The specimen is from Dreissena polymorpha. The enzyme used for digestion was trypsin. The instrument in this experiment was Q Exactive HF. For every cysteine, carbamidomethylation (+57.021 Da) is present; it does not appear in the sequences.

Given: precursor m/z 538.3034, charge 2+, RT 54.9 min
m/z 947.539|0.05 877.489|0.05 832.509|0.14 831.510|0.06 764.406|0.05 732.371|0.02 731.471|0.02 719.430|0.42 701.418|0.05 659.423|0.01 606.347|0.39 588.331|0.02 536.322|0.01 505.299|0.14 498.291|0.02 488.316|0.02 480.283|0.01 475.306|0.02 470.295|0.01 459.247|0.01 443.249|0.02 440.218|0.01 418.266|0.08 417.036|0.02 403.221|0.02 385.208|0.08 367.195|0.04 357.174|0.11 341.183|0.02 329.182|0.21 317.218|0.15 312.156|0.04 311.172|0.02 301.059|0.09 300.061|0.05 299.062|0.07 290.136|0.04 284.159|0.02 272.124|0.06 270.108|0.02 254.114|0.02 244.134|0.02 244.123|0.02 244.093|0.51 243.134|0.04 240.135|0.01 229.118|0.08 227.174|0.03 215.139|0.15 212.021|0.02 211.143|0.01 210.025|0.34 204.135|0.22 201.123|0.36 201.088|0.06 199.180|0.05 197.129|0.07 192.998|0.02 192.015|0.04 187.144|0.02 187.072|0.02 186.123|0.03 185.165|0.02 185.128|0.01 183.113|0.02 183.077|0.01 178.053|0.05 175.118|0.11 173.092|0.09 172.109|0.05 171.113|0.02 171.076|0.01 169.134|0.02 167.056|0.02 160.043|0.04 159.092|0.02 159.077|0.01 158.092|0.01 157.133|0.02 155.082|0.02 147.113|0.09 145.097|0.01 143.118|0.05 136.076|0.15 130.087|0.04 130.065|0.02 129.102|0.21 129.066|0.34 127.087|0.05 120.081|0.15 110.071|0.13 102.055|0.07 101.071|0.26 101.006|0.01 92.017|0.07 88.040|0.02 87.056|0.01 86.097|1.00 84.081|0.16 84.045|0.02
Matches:
1. GADIITSTLGK, confident
Chemical formula: C46H82N12O17 | Error: +0.1 ppm | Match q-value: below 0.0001 | Protein match: 2-amino-3-ketobutyrate coenzyme A ligase, mitochondrial (DPMN_006539, A0A9D4MWQ9) | Location: 263-273 | Organism: Dreissena polymorpha | Neutral mass: 1074.592 Da
Peak identities:
* 147.113 = y1+
* 204.135 = y2+
* 317.218 = y3+
* 418.266 = y4+
* 505.299 = y5+
* 606.347 = y6+
* 719.430 = y7+
* 832.509 = y8+
* 947.539 = y9+
* 129.066 = b2+
* 244.093 = b3+
* 357.174 = b4+
* 129.102 = y1-H2O+
* 130.087 = y1-NH3+
* 186.123 = y2-H2O+
* 588.331 = y6-H2O+
* 701.418 = y7-H2O+
* 101.071 = a2+
* 329.182 = a4+
* 143.118 = int. LG-CO
* 159.077 = int. AD-CO
* 171.113 = int. LG
* 187.072 = int. AD
* 187.144 = int. IT-CO
* 197.129 = int. IT-H2O
* 199.180 = int. II-CO
* 201.123 = int. DI-CO
* 215.139 = int. IT
* 227.174 = int. II
* 229.118 = int. DI
* 272.124 = int. TST-H2O
* 290.136 = int. TST
* 403.221 = int. ITST
* 443.249 = int. DIIT
* 84.081 = immonium K-NH3
* 86.097 = immonium L/I
* 88.040 = immonium D